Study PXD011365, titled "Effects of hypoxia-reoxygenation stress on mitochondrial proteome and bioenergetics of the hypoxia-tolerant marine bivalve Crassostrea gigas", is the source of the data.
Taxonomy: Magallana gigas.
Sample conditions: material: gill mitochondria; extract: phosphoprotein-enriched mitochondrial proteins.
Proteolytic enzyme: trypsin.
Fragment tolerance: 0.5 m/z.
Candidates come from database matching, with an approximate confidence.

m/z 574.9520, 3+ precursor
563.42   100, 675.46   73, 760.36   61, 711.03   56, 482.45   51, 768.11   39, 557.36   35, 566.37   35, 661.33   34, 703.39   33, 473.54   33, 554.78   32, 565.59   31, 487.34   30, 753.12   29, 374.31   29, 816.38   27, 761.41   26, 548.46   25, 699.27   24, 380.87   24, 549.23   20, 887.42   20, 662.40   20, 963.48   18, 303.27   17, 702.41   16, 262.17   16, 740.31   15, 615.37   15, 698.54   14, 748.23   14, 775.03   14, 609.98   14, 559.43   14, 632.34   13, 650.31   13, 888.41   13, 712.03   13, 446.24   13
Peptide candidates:
#1 C[Carbamidomethyl]LC[Carbamidomethyl]NLVFNSQLAQR | very strong, 99%
Elemental formula: C72H119N23O22S2
Calculated monoisotopic mass: 1721.8341 Da
Protein: Synembryn-A (A0A8W8NNR9)
Organism: Magallana gigas
Neutral mass: 1721.834 Da
Residues whose order the peaks leave open: C1-L5
Annotated peaks: 303.27 y2, 374.31 y3, 380.87 b6(2+), 482.45 y8(2+), 487.34 y4, 554.78 b9(2+), 609.98 b10-H2O(2+), 615.37 y5, 661.33 b5, 662.40 b5 iso1, 675.46 b11(2+), 702.41 y6, 711.03 b12(2+), 760.36 b6, 761.41 b6 iso1, 775.03 b13(2+), 816.38 y7, 963.48 y8